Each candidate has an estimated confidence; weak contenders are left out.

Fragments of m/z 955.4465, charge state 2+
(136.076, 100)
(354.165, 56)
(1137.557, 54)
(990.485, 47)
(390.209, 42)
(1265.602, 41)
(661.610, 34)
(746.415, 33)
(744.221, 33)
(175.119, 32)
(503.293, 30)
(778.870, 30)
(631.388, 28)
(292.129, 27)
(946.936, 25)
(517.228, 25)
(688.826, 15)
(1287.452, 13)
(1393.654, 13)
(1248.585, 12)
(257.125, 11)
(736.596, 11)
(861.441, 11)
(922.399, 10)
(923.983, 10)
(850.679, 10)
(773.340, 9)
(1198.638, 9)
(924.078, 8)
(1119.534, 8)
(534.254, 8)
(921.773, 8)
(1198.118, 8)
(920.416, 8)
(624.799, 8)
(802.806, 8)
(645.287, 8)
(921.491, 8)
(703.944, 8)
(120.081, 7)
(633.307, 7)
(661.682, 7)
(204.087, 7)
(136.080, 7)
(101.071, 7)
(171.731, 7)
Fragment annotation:
| m/z | ion |
|---|---|
| 175.119 | y1 |
| 390.209 | y3 |
| 503.293 | y4 |
| 631.388 | y5 |
| 746.415 | y6 |
| 861.441 | y7 |
| 990.485 | y8 |
| 1137.557 | y9 |
| 1265.602 | y10 |
| 633.307 | y10++ |
| 778.870 | y12++ |
| 354.165 | b3 |
| 517.228 | b4 |
| 645.287 | b5 |
| 773.340 | b6 |
| 920.416 | b7 |
| 1119.534 | y9-H2O |
| 1248.585 | y10-NH3 |
| 624.799 | y10-NH3++ |
| 688.826 | y11-NH3++ |
| 946.936 | p-NH3++ |
| 257.125 | int. QQ |
| 292.129 | int. YQ |
| 534.254 | int. LEYQ |
| 101.071 | imm(Q) |
| 120.081 | imm(F) |
| 136.076 | imm(Y) |
Hits:
1. (pyro)-QLEYQQFEDDKLSQR - 99%
Modified residues: cyclisation to pyroglutamate on the N-terminus | Calculated monoisotopic mass: 1908.8854 Da | Explained intensity: 76% | Cleavages seen: 11 of 14 | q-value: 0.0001

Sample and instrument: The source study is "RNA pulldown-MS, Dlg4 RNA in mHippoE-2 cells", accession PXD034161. This sample is of Mus musculus origin. Experimental condition: strain: mHippoE-2; material: hippocampal cell line lysate; extract: RNA pulldown, streptavidin-agarose, biotin elution. Digestion enzyme: trypsin. Data were collected on Q Exactive HF.